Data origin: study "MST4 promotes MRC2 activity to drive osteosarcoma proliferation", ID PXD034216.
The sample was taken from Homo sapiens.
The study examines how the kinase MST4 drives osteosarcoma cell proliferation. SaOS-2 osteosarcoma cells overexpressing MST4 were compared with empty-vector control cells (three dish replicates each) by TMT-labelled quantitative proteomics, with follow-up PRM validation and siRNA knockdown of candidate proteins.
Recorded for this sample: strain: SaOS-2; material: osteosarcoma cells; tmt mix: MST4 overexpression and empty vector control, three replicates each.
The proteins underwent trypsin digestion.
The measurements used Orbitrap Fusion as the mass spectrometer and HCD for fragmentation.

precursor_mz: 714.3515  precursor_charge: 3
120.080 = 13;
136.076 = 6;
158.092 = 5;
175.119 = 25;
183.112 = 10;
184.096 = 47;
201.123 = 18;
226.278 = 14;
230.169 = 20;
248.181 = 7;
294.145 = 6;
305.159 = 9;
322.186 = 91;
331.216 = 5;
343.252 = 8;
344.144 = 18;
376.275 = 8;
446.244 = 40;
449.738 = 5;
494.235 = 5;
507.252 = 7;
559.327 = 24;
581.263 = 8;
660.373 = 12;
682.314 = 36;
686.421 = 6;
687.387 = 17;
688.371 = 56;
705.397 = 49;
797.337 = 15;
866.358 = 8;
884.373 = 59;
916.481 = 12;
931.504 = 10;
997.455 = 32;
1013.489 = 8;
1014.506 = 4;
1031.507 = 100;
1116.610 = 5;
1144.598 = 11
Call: [+229.1629]-TDLEK[+100.0160]DIISDTSGDFR
Confidence in the match: 0.90
Modifications: a TMT 6/10/11-plex tag on the N-terminus and succinylation on K5
Chemical formula: C88[13C]4H146N21[15N]O36
Theoretical neutral mass: 2140.0375 Da
Error: -2.2 ppm
Matched intensity: 78%
Precursor neutral mass: 2140.033 Da
Order taken from the database: G13-D14
Matched peaks: b6 at 1031.507, y2 at 322.186, y8 at 884.373, b4 at 688.371, b2 at 446.244, y6 at 682.314, y9 at 997.455, y1 at 175.119, b3 at 559.327, whole tag at 230.169, int(K[+100.0160]D) at 344.144, int(IS) at 201.123, y7 at 797.337, imm F at 120.080, a4 at 660.373, b5 at 916.481, b7 at 1144.598, int(IS-H2O) at 183.112, y2-NH3 at 305.159, y5 at 581.263, b6-H2O at 1013.489, y8-H2O at 866.358, b6-H2O^2 at 507.252, b1 at 331.216, y1-NH3 at 158.092, b5-H2O^2 at 449.738, y4 at 494.235